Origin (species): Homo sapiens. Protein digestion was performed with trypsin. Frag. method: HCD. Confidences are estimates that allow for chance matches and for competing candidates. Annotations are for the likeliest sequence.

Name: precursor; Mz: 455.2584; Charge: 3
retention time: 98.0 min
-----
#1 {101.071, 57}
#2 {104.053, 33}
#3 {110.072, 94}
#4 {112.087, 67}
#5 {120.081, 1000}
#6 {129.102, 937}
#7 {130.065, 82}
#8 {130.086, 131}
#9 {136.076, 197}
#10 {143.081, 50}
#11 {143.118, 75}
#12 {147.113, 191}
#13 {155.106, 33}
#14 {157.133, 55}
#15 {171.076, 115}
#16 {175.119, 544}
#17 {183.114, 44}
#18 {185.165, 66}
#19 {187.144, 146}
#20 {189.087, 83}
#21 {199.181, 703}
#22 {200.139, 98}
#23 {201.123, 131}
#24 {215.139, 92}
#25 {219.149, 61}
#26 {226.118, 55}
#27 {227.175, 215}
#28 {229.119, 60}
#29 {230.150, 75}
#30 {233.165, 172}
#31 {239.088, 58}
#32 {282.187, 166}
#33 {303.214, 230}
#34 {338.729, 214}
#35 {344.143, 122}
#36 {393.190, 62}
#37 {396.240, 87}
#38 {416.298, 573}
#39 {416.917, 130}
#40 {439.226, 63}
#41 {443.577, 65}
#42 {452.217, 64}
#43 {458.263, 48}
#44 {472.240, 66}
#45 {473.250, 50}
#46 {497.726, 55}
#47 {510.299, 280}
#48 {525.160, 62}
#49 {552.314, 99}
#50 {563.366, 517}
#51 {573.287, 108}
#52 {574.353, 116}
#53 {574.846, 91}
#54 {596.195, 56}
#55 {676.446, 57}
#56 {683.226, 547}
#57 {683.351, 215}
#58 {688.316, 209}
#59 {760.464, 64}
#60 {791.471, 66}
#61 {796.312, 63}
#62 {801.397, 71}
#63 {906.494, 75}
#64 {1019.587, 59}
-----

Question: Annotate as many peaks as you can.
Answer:
175.119,y1 +R
303.214,y2 +K
416.298,y3 +L
563.366,y4 +F
282.187,y4 2+
676.446,y5 +L
338.729,y5 2+
791.471,y6 +D
396.240,y6 2+
906.494,y7 +D
1019.587,y8 +L
510.299,y8 2+
574.353,y9 2+ +K
416.917,y10 3+ +T
458.263,b4
573.287,b5 +D
688.316,b6 +D
801.397,b7 +L
200.139,y3-NH3 2+
189.087,a2
201.123,int. LD-CO
229.119,int. LD
230.150,int. TK
344.143,int. LDD
472.240,int. KLDD
112.087,imm R-NH3
120.081,imm F

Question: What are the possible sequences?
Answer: N(deam)TKLDDLFLKR
Est. probability: 0.99